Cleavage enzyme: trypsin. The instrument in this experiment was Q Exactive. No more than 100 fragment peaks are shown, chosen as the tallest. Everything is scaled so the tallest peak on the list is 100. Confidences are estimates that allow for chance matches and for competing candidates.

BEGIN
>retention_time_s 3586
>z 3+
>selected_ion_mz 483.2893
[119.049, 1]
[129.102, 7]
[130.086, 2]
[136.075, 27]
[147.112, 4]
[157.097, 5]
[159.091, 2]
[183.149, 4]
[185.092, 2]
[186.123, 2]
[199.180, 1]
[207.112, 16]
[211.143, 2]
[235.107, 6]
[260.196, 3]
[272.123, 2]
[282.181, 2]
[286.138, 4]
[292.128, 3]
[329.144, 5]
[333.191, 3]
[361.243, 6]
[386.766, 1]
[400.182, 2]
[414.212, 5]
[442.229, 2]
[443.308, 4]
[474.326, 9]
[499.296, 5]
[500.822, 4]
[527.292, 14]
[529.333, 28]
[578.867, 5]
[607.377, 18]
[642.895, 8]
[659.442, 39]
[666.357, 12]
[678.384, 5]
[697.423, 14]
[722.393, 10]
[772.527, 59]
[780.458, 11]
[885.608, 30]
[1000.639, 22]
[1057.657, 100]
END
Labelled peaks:
- y1 +K, 147.11
- y2 +I, 260.20
- y3 +T, 361.24
- y4 +I, 474.33
- y5 +K[+57.0215], 659.44
- y6 +I, 772.53
- y6^2+, 386.77
- y7 +I, 885.61
- y7^2+, 443.31
- y8 +D, 1000.64
- y8^2+, 500.82
- y9 +G, 1057.66
- y9^2+, 529.33
- y10^2+ +V, 578.87
- y11^2+ +G, 607.38
- y12^2+ +A, 642.90
- b2 +YA, 235.11
- b3 +G, 292.13
- y1-H2O, 129.10
- y1-NH3, 130.09
- a2, 207.11
- internal GV, 157.10
- internal VGD, 272.12
- internal GDI, 286.14
- internal GVGD, 329.14
- imm(Y), 136.08
Peptide matches:
* YAGVGDIIK[+57.0215]ITIK	fairly confident
Monoisotopic mass: 1446.8446 Da
Residues whose order the peaks leave open: none